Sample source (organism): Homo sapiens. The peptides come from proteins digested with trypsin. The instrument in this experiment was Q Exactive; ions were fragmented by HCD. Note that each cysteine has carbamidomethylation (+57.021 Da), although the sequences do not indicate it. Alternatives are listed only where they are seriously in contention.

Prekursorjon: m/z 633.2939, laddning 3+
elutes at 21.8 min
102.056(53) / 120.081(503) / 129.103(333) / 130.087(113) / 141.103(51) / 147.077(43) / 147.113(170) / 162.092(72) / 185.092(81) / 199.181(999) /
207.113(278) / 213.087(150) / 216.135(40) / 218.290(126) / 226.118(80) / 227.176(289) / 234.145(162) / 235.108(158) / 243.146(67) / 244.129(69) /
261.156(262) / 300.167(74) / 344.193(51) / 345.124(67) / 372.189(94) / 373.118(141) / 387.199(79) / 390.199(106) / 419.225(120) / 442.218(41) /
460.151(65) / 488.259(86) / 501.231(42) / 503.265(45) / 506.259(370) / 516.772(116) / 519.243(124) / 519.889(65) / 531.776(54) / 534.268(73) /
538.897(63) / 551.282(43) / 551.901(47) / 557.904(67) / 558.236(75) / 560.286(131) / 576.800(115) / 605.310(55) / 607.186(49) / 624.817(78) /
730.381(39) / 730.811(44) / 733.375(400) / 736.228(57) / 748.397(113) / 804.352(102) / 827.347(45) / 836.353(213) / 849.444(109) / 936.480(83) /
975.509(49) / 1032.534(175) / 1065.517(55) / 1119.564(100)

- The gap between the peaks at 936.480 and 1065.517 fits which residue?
  The spacing of 129.037 matches glutamate (E), whose residue mass is 129.043.

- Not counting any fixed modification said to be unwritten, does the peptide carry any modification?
  Yes - oxidation on M7 and a diglycine remnant of ubiquitin on K11.

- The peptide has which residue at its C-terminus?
  K, lysine.

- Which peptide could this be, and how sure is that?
  IIPDCSM[Oxidation]ESTK[GG]SGQSK
Reliability: 0.99

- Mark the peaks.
  Imm-E at 102.056; y1-H2O at 129.103; y1-NH3 at 130.087; y1 at 147.113; a2 at 199.181; y2-H2O at 216.135; b2 at 227.176; y2 at 234.145; y3-H2O at 344.193; PDC internal at 373.118; K[GG]SG internal at 387.199; y4 at 419.225; PDCS internal at 460.151; y5 at 506.259; y14+++ at 557.904; y14+++ iso1 at 558.236; PDCSM[Oxidation] internal at 607.186; y6-H2O at 730.381; PDCSM[Oxidation]E internal at 736.228; y6 at 748.397; y14-CH4SO++ at 804.352; y14-H2O++ at 827.347; y14++ at 836.353; y7 at 849.444; y8 at 936.480; y9 at 1065.517